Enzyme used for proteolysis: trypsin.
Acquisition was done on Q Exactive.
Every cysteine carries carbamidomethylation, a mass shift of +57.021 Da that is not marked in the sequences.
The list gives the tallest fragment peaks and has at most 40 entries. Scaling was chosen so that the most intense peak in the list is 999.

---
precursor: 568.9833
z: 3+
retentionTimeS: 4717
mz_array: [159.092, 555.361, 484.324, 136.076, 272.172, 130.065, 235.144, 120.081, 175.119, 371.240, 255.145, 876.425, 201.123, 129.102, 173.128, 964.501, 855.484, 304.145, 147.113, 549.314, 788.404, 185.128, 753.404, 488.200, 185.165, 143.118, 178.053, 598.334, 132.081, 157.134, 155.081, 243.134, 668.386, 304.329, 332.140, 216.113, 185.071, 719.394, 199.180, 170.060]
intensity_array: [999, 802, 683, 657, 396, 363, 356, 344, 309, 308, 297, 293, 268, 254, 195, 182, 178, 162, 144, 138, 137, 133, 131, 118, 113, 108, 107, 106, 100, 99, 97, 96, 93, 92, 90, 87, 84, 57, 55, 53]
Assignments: 120.081 imm F; 155.081 GP internal; 157.134 AL-CO internal; 159.092 imm W; 175.119 y1; 185.128 AL internal; 199.180 a2; 255.145 y2-NH3; 272.172 y2; 371.240 y3; 484.324 y4; 549.314 b5; 555.361 y5; 753.404 b7; 855.484 y8; 964.501 b10
Best candidate: ILNHAFGPGGWALVPR (0.99)
Chemical formula: C81H121N23O18 | Monoisotopic mass: 1703.9260 Da | Precursor mass error: +1.2 ppm | Bond coverage: 9 of 15 | Neutral mass: 1703.928 Da